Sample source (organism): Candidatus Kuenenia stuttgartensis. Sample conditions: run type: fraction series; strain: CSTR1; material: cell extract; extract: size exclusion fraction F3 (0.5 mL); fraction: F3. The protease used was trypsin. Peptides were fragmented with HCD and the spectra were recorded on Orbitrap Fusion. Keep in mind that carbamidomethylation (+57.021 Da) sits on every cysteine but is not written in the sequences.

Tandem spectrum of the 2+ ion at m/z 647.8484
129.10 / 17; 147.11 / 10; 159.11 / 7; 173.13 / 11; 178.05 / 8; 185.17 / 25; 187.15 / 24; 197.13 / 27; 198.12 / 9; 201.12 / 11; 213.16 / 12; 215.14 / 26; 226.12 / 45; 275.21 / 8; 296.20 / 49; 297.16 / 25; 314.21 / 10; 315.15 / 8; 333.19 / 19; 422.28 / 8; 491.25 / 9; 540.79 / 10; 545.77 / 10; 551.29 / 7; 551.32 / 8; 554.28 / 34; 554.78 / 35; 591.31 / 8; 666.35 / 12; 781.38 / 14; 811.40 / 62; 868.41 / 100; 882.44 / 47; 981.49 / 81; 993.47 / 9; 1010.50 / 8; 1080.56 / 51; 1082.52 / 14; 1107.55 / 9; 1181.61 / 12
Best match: LTVISDDEFKK 0.99
Modifications: none; Calculated monoisotopic mass: 1293.6816 Da; Precursor mass error: +0.5 ppm; Matched intensity: 60%; Backbone bonds with an ion: 10 of 10; Protein match: Putative Na(+)-translocating NADH-quinone reductase subunit F (NqrF, Q1Q254); Location: 38-48; Species: Kuenenia stuttgartiensis; Measured neutral mass: 1293.682 Da
Fragment ions: 868.41: y(7), 981.49: y(8), 1080.56: y(9), 296.20: b(3)-H2O, 197.13: b(2)-H2O, 215.14: b(2), 185.17: internal VI-CO, 187.15: a(2), 129.10: y(1)-H2O, 781.38: y(6), 666.35: y(5), 1181.61: y(10), 213.16: internal VI, 201.12: internal TV, 173.13: internal TV-CO, 314.21: b(3), 540.79: y(9) 2+, 147.11: y(1), 491.25: y(8) 2+, 591.31: y(10) 2+, 275.21: y(2), 422.28: y(3), 551.32: y(4)